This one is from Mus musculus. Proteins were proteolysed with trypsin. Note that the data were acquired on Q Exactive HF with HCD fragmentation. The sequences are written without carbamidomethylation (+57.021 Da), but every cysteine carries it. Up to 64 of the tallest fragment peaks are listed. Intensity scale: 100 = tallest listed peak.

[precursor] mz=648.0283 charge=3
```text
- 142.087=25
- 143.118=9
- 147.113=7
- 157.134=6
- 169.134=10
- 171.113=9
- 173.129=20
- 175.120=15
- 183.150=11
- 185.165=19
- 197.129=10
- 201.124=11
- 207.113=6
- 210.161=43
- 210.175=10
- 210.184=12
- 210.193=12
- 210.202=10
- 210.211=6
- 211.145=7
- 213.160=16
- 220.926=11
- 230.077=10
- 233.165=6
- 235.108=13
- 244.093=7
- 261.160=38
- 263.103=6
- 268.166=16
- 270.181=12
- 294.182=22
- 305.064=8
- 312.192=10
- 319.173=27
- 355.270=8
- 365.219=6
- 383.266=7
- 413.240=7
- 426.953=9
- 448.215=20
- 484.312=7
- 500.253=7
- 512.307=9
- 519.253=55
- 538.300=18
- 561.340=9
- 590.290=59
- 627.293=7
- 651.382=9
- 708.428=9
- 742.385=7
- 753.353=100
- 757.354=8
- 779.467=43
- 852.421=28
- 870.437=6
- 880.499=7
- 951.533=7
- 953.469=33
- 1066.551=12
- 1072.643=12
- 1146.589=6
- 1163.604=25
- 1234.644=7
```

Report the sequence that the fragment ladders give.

For the precursor at m/z 648.0283 in charge state 3+, the neutral mass is 1941.063 Da.

Starting from water plus a proton (19.018), the y series reads from the C-terminus:
y1 175.120: +156.102 = R
y3 319.173: +144.053 = a gap, perhaps G + S
y4 448.215: +129.042 = E
y5 519.253: +71.038 = A
y6 590.290: +71.037 = A
y7 753.353: +163.063 = Y
y8 852.421: +99.068 = V
y9 953.469: +101.048 = T
y10 1066.551: +113.082 = L/I
y11 1163.604: +97.053 = P
y12 1234.644: +71.040 = A
Delta (MH+ - last y): 707.43 = a gap, not read here

b series, read from the N-terminus, starting from a proton (1.007):
b2 213.160: +212.153 = a gap, perhaps L/I + V
b3 270.181: +57.021 = G
b4 383.266: +113.085 = L/I
b5 512.307: +129.041 = E
b7 708.428: +196.121 = a gap, perhaps P + V
b8 779.467: +71.039 = A

Putting the steps together: [212.153 Da]GLE[196.121 Da]APLTVYAAE[144.053 Da]R. This is not a full sequence. L stands for leucine or isoleucine, which have the same mass.

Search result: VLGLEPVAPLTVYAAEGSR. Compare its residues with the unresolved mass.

Gap 212.153 -> VL (212.152)
Gap 196.121 -> PV (196.121)
Gap 144.053 -> GS (144.053)
Total: 1941.057 Da calculated, 1941.063 Da from the precursor.

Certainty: near certain
Ions assigned:
753.353	y7
590.290	y6
519.253	y5
779.467	b8
953.469	y9
852.421	y8
319.173	y3
1163.604	y11
294.182	internal PLT-H2O
173.129	internal TV-CO
448.215	y4
185.165	a2
213.160	b2
268.166	internal PVA
175.120	y1
235.108	internal YA
270.181	b3
1072.643	b11-H2O
1066.551	y10
183.150	internal PL-CO
201.124	internal TV
197.129	internal PV
169.134	internal PV-CO
312.192	internal PLT
143.118	internal LG-CO
708.428	b7
512.307	b5
171.113	internal LG
355.270	a4
383.266	b4
484.312	a5
1234.644	y12
211.145	internal PL
413.240	internal LGLE
365.219	internal PVAP
1146.589	y11-NH3
207.113	internal YA-CO